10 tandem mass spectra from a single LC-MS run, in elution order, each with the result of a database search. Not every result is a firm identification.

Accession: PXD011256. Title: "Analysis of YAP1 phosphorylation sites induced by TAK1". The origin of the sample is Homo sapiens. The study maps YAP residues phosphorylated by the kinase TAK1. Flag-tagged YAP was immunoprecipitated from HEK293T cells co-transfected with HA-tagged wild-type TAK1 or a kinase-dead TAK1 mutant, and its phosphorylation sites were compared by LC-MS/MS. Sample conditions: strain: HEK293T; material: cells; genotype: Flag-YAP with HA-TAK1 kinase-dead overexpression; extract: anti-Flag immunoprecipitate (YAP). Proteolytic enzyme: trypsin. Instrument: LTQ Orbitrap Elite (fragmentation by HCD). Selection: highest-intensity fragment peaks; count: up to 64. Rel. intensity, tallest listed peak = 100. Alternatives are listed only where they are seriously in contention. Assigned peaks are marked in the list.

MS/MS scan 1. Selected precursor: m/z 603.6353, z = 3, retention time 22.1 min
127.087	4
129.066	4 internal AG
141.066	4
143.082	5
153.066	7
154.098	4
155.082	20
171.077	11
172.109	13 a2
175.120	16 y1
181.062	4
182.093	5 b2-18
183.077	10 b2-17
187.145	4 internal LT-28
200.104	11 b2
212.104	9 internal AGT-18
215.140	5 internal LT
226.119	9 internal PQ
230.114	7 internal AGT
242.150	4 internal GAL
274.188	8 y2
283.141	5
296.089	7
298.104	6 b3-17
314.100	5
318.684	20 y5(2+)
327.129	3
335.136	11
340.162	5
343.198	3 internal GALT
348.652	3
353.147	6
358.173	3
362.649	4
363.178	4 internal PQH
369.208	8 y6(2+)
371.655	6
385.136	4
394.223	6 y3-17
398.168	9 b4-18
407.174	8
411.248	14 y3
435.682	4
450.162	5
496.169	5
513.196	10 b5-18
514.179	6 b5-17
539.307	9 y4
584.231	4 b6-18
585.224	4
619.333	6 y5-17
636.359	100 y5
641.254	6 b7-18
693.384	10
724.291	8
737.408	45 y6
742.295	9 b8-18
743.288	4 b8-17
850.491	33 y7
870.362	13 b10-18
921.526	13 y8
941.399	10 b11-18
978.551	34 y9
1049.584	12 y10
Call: QAS(fo)TDAGTAGALTPQHVR
Probability correct: 0.85
Alternative assignments: none found
Formula: C74H121N25O28; Backbone bonds with an ion: 11 of 17; Species: Homo sapiens

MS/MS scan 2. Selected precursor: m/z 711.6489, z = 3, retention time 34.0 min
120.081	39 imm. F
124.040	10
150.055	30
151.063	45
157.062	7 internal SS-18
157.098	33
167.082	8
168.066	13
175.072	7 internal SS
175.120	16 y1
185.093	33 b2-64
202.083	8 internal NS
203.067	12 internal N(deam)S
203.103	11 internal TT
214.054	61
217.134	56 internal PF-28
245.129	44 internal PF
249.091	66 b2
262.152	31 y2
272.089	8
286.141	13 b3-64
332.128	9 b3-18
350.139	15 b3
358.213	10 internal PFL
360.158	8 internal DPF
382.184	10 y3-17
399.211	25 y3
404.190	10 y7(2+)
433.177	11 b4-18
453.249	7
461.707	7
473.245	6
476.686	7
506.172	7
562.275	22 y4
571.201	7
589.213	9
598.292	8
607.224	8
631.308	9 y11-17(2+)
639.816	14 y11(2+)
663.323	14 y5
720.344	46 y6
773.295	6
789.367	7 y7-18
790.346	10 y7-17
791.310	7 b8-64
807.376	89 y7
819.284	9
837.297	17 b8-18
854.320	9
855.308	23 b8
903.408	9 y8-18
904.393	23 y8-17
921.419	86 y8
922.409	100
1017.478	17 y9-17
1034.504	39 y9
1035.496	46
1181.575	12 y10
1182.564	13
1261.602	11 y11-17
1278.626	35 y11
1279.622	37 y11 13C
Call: TM(ox)TTN(deam)SSDPFLNSGTYHSR
Probability correct: 0.85
Alternative assignments: TM(ox)TTNSSDPFLNSGTYHSR selected as M+1 [0.05]
A deamidated peptide is hard to tell from a heavier isotope of the unmodified one.
Formula: C88H133N25O35S; Backbone bonds with an ion: 13 of 18; Species: Homo sapiens

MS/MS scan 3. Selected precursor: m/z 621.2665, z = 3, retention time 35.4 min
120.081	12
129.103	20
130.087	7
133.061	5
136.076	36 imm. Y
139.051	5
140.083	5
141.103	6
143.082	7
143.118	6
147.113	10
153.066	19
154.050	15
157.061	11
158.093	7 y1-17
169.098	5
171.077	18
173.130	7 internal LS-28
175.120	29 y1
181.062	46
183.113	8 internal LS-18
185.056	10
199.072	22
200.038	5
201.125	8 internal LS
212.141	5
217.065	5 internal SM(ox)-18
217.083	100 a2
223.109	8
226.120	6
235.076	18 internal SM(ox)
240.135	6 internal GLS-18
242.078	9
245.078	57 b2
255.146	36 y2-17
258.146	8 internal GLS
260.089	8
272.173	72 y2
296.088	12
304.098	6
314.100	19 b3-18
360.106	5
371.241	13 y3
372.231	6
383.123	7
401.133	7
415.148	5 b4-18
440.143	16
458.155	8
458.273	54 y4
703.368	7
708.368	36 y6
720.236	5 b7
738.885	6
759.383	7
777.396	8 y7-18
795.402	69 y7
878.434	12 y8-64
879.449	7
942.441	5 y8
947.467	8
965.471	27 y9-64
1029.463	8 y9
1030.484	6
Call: DESTDS(fo)GLSM(ox)SSYSVPR
Probability correct: 0.65
Alternative assignments: DES(fo)TDSGLSM(ox)SSYSVPR [0.10]; DEST(fo)DSGLSM(ox)SSYSVPR [0.05]
The site of the modification is ambiguous.

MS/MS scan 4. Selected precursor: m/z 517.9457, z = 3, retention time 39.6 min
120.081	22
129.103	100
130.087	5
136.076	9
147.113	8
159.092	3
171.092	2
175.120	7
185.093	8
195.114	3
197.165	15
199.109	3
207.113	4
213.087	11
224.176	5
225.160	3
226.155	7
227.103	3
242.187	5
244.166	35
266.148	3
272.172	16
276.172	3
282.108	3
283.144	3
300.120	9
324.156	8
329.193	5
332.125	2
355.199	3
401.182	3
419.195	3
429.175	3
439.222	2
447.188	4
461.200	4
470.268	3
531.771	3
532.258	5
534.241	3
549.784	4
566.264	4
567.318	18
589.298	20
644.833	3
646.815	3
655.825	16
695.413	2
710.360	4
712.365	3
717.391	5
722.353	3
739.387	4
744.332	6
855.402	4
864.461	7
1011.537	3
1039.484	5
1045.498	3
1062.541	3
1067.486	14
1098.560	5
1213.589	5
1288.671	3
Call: unknown

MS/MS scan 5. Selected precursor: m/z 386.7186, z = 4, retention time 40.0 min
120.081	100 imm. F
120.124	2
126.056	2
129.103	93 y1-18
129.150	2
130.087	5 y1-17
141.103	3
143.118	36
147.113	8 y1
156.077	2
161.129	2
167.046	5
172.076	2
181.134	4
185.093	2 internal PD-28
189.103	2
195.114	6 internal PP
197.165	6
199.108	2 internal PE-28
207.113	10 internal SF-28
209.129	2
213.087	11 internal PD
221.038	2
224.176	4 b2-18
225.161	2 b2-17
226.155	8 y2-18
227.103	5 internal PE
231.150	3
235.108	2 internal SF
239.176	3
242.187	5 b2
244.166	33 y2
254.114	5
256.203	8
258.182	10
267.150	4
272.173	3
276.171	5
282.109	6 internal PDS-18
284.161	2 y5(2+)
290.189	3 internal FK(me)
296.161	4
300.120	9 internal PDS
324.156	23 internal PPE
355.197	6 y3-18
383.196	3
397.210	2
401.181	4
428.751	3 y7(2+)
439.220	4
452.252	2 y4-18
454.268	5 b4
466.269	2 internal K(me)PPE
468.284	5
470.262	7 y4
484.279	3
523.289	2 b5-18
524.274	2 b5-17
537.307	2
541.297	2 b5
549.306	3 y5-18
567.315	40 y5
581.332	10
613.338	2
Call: KLPDSFFK(me)PPEPK
Probability correct: 0.85
Alternative assignments: none found
Formula: C75H114N16O19; Backbone bonds with an ion: 8 of 12; Species: Homo sapiens

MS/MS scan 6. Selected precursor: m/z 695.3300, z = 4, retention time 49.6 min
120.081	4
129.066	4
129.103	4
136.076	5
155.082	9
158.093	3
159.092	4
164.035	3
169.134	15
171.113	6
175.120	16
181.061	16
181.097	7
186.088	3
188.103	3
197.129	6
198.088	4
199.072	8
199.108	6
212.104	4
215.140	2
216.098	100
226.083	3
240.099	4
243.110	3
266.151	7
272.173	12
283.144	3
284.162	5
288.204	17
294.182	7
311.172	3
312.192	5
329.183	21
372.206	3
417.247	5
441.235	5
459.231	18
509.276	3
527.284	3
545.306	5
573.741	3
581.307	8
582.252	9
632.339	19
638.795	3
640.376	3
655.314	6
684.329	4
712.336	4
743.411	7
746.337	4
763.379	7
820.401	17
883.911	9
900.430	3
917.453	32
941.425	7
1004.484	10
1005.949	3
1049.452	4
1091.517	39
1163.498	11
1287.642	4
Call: unknown

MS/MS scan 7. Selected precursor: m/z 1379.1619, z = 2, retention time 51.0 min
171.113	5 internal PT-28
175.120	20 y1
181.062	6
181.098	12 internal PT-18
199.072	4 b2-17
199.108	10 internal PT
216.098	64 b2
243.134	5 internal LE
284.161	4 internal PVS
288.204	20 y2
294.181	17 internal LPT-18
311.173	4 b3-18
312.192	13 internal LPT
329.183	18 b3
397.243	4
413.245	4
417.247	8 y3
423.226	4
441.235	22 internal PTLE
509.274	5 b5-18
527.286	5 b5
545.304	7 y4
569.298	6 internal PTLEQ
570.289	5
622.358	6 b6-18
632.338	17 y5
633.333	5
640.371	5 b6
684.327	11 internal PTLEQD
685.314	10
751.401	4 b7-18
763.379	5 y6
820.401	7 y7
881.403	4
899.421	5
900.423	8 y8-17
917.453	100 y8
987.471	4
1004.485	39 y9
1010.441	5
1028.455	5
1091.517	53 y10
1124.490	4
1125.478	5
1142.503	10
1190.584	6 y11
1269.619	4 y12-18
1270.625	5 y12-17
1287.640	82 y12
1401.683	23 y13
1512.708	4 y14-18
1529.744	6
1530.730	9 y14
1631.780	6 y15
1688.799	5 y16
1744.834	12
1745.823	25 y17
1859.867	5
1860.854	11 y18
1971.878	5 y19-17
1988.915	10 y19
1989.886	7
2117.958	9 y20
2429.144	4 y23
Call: SQLPTLEQDGGTQ(deam)NPVSSPGMSQELR
Probability correct: 0.90
Alternative assignments: none found
Formula: C113H185N33O45S; Backbone bonds with an ion: 23 of 25; Species: Homo sapiens

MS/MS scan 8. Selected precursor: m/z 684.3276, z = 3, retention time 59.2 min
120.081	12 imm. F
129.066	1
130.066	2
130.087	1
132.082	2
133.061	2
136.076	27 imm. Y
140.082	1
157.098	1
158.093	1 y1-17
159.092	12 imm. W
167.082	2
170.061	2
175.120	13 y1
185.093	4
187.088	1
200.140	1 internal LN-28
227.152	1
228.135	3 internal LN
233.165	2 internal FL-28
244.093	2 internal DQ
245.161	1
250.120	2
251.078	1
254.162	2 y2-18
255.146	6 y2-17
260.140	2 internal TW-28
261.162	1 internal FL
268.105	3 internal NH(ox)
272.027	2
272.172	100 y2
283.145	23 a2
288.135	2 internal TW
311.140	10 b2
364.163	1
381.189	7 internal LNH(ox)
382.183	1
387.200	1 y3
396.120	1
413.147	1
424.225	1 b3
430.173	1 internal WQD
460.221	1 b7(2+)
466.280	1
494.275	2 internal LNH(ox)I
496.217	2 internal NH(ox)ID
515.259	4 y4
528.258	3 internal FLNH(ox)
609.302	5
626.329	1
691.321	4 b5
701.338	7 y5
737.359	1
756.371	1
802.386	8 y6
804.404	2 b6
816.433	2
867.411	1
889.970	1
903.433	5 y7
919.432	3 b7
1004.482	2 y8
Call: YFLNH(ox)IDQTTTWQDPR
Probability correct: 0.75
Alternative assignments: none found

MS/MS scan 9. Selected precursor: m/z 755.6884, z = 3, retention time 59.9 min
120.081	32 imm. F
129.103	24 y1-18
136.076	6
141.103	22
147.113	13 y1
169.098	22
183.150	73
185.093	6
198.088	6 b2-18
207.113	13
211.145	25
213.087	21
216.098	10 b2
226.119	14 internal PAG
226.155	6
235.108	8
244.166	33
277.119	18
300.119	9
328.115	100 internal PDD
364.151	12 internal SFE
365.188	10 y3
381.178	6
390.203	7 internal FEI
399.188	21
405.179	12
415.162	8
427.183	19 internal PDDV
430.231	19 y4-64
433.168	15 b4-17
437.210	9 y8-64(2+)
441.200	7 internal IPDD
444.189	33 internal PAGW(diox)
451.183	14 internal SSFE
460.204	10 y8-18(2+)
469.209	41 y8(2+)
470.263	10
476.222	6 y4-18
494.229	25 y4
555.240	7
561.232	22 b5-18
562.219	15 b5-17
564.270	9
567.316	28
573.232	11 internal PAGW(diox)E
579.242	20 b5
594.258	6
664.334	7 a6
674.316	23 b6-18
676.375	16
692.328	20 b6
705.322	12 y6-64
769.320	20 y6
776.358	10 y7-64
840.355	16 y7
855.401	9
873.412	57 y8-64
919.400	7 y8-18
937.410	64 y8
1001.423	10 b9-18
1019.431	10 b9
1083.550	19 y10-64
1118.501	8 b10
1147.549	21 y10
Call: QSSFEIPDDVPLPAGW(diox)EM(ox)AK
Probability correct: 0.90
Alternative assignments: none found
Formula: C100H149N23O35S; Backbone bonds with an ion: 11 of 19; Species: Homo sapiens

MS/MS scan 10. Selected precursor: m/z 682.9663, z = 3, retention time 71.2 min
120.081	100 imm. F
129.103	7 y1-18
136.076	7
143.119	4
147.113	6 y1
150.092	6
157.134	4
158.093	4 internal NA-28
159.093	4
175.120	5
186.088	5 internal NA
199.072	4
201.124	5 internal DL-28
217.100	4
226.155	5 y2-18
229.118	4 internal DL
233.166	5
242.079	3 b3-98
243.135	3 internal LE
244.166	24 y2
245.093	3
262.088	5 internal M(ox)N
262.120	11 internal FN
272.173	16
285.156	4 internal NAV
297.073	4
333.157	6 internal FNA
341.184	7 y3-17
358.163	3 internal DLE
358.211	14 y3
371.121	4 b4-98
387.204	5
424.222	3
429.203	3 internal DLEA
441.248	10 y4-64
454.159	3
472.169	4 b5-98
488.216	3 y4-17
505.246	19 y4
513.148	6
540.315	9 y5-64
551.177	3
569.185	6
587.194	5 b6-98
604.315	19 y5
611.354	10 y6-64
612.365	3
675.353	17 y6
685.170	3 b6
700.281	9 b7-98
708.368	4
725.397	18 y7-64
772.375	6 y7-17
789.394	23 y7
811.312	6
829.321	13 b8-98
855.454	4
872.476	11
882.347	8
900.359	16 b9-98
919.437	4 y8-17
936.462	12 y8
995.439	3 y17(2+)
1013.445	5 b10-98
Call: GDS(ph)ETDLEALFNAVM(ox)NPK
Probability correct: 0.75
Alternative assignments: GDSET(ph)DLEALFNAVM(ox)NPK [0.15]
The site of the modification is ambiguous.
Species: Homo sapiens